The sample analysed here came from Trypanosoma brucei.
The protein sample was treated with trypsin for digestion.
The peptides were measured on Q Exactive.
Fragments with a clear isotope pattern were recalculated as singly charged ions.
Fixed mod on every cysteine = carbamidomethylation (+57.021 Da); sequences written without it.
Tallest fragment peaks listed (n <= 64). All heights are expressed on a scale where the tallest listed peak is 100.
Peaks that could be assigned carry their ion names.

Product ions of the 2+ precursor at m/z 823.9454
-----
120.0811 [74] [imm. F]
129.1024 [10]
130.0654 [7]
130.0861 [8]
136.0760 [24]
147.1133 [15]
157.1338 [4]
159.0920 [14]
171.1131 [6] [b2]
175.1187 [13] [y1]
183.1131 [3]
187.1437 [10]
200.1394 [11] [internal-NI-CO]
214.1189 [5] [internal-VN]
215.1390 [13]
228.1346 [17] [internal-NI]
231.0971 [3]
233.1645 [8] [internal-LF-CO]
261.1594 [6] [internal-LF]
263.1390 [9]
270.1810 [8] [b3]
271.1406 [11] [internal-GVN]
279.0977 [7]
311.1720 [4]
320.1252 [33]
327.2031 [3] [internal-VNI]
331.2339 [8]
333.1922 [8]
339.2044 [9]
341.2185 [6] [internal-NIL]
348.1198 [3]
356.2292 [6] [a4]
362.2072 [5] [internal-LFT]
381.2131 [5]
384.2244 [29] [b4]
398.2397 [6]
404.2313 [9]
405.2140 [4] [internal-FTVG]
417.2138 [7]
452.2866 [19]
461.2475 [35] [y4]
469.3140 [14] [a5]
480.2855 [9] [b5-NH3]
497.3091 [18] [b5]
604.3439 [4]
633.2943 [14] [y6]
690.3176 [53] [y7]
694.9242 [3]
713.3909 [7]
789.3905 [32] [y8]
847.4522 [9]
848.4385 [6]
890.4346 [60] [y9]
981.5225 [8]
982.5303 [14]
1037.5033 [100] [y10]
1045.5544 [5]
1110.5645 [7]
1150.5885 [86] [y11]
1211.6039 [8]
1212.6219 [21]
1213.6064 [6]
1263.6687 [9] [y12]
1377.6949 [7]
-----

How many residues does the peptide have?
Residues: 16.

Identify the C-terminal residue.
That is arginine (R).

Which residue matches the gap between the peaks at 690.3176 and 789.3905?
Gap 99.0729: valine (V), residue mass 99.0684.

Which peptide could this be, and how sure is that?
- LGVNILFTVGGDGTQR - 0.99

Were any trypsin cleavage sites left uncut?
None present.